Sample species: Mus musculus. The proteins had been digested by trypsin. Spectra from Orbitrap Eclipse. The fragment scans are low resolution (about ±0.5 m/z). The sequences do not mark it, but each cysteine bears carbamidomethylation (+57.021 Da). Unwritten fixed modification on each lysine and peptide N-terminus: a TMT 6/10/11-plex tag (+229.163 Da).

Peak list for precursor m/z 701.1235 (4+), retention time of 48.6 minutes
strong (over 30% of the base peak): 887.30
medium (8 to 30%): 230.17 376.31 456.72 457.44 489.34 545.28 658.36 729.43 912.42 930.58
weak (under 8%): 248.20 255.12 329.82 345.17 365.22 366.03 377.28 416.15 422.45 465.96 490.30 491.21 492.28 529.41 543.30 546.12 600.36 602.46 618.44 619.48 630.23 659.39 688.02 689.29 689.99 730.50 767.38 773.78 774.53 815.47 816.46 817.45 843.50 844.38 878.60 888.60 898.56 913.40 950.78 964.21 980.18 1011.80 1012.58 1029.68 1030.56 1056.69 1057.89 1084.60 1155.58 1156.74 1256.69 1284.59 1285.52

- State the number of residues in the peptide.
  A total of 21 residues.

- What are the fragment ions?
  y1 = 376.31 | y1 M+1 = 377.28 | b2 = 416.15 | y2 = 489.34 | y2 M+1 = 490.30 | b3 = 545.28 | b3 M+1 = 546.12 | y3 = 618.44 | b4 = 658.36 | b4 M+1 = 659.39 | y9^2+ = 688.02 | b5 = 729.43 | b5 M+1 = 730.50 | a6 = 815.47 | b6 = 843.50 | b6 M+1 = 844.38 | y13^2+ = 887.30 | b7-H2O = 912.42 | b7 = 930.58 | b16^2+ = 964.21 | y15^2+ = 980.18 | b8 = 1029.68 | b8 M+1 = 1030.56

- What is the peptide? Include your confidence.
  DAELANSVPEGDRETLWAELK (0.99)

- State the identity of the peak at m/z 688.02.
  It is y9^2+ at m/z 688.02: the last 9 residues (RETLWAELK), charge 2+.

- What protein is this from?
  Trehalase (Treh, Q9JLT2), residues 290 to 310.